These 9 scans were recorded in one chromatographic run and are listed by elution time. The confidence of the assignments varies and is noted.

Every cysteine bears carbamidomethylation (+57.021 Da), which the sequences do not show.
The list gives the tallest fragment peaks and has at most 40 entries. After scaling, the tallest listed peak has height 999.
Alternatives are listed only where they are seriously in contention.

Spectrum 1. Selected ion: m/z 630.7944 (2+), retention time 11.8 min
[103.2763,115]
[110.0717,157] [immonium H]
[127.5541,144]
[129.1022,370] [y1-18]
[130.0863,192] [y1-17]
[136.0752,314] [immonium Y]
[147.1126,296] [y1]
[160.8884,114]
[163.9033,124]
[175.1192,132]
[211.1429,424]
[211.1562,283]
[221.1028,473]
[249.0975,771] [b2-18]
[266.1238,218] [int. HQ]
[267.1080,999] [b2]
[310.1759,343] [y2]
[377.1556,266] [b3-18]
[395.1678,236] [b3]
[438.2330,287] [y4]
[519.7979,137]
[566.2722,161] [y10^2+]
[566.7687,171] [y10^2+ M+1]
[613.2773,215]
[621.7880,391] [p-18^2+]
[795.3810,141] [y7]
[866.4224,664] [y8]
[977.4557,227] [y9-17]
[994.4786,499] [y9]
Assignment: EHQAEVD(+14.02)GAYK (prob. 0.55); or EHQAE(+14.02)VDGAYK (prob. 0.35)
The doubt is over which residue is modified.
Measured neutral mass: 1259.574 Da

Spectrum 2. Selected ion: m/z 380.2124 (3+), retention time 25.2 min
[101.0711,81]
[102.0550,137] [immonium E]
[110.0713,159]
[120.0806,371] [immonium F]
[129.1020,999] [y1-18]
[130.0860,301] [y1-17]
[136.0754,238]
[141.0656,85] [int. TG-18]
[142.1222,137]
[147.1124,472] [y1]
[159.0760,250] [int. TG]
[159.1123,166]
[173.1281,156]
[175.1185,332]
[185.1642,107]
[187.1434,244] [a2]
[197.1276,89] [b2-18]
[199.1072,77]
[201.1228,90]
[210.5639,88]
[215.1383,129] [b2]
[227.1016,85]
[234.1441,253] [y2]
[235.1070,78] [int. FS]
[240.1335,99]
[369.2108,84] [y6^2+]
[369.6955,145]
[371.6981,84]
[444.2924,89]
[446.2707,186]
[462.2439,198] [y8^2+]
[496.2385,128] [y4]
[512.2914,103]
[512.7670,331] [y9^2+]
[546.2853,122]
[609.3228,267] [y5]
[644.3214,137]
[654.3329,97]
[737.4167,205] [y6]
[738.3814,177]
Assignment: ITGEKLDFSK as its M+1 isotope (prob. 0.99)
Chemical formula: C51H84N12O17; Calculated mass: 1136.6077 Da; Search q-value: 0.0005; Measured neutral mass: 1137.615 Da (M+1 peak); Order not shown by the fragments: G3-E4, D7-F8

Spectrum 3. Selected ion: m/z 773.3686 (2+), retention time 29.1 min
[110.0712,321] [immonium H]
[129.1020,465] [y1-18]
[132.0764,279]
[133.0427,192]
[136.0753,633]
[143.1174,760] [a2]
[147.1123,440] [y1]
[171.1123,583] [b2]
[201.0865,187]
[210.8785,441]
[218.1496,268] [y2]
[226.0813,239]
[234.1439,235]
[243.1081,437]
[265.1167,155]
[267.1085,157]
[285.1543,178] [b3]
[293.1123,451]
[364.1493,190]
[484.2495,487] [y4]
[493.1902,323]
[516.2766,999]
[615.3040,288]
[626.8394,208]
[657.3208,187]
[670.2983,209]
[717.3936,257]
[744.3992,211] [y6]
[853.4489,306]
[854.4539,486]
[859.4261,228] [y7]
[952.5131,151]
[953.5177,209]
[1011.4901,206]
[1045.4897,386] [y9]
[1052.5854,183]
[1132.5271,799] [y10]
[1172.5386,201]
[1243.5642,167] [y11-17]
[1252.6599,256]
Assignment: AVNQSGEDFLHEAK as its M+1 isotope (prob. 0.98)
Chemical formula: C66H101N19O24; Calculated mass: 1543.7267 Da; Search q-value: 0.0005; Measured neutral mass: 1544.723 Da (M+1 peak); Order not shown by the fragments: A1-V2, G6-E7, F9-L10, H11-E12

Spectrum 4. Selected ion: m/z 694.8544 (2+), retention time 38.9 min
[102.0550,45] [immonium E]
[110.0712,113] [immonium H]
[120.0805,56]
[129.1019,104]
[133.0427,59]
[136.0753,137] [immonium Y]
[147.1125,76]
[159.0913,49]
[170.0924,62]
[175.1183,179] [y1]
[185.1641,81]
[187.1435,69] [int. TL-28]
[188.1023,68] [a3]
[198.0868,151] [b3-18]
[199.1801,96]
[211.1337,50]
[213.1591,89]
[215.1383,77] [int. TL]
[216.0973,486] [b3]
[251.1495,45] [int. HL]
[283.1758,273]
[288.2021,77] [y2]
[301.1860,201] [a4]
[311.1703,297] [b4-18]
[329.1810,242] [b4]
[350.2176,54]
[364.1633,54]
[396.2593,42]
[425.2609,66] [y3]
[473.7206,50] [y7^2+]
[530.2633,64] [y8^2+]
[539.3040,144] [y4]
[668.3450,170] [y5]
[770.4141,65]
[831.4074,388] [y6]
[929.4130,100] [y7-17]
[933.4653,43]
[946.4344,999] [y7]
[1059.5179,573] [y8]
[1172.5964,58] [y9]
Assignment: GGTLIDYENHLR as its M+1 isotope (prob. 0.99)
Chemical formula: C60H94N18O20; Calculated mass: 1386.6892 Da; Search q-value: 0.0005; Measured neutral mass: 1387.694 Da (M+1 peak); Order not shown by the fragments: G1-T3

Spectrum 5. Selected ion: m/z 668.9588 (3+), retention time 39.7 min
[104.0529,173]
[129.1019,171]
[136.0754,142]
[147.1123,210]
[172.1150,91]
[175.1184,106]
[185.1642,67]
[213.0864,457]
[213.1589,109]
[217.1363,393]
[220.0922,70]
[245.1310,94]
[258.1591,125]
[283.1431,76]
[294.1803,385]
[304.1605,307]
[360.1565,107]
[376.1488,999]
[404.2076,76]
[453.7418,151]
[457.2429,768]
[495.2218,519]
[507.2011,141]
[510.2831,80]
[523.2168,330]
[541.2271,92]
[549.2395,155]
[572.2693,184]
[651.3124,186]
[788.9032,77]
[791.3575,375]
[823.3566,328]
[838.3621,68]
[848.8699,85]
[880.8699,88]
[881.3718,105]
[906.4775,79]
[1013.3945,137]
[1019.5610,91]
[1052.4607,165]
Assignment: unassigned
Measured neutral mass: 2003.855 Da

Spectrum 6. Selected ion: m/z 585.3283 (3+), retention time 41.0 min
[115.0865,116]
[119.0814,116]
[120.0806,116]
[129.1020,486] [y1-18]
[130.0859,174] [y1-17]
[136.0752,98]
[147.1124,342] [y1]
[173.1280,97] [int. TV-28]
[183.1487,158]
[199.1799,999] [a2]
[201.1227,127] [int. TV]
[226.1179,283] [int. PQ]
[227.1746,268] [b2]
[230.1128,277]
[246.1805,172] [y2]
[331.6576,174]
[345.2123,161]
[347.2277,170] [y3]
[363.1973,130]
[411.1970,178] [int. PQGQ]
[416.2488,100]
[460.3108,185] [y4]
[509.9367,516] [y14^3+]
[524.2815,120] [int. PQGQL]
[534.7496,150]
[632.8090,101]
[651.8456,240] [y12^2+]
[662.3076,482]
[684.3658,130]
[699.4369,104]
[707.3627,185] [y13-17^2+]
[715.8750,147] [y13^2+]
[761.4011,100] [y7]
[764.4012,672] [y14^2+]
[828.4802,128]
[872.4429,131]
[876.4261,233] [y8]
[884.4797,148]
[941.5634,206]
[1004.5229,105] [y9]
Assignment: LLPQGQLKDDADITVK (prob. 0.75); or other (prob. 0.25)
Measured neutral mass: 1752.963 Da

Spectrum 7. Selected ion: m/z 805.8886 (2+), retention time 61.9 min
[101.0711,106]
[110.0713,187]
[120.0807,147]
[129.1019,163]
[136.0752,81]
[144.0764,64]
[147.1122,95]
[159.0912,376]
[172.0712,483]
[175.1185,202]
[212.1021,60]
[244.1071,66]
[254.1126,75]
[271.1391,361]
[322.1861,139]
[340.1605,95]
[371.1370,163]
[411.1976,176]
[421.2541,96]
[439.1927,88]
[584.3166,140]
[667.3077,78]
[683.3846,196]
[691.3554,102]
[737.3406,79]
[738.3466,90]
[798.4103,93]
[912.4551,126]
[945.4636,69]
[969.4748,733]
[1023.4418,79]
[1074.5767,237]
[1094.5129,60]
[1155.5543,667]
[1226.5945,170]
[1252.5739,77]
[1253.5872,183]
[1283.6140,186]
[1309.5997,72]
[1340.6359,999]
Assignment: unassigned
Measured neutral mass: 1609.763 Da

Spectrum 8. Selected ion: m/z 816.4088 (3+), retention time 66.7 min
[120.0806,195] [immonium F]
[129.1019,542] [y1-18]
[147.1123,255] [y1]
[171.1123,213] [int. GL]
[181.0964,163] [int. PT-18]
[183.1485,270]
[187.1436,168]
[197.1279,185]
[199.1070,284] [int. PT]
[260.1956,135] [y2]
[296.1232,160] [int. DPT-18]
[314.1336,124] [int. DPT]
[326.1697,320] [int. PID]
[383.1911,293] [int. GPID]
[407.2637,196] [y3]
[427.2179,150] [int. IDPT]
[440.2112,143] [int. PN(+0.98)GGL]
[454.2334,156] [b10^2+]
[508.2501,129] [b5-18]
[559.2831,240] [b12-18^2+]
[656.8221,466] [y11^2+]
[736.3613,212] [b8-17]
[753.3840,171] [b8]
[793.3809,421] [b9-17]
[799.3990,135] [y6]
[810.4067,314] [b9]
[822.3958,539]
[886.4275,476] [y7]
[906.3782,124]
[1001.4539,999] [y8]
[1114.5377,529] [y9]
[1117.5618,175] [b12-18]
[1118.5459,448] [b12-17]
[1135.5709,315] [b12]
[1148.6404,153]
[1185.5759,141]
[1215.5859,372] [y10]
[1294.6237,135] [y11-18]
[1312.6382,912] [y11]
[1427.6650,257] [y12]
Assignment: QGKPN(+0.98)GGLGPIDPTIDSNYDFLK (prob. 0.90)
Chemical formula: C109H167N27O37; Calculated mass: 2446.2016 Da; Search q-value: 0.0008; Measured neutral mass: 2446.205 Da; Order not shown by the fragments: Q1-L8, N18-D20

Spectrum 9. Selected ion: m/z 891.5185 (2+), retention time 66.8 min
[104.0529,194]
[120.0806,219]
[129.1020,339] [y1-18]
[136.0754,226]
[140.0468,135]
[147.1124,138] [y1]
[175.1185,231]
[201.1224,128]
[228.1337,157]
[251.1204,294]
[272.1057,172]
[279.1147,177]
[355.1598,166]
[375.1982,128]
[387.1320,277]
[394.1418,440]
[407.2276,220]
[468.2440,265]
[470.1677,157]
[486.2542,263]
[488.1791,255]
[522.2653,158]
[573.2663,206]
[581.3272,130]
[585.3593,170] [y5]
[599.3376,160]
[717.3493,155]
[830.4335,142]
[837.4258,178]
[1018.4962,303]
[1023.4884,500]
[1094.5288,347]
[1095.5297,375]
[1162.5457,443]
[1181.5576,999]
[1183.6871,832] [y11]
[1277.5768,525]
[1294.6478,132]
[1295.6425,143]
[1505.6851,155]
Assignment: TPPSTIPTVTLSPEVLK as its M+2 isotope (prob. 0.55); or other (prob. 0.45)
Measured neutral mass: 1781.022 Da (M+2 peak)

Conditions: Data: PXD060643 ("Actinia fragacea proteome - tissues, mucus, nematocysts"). The sample derives from Actinia fragacea. Sample details: material: nematocysts; extract: SDT buffer protein extract, trypsin digest. The proteins had been digested by trypsin. MS used: Q Exactive HF.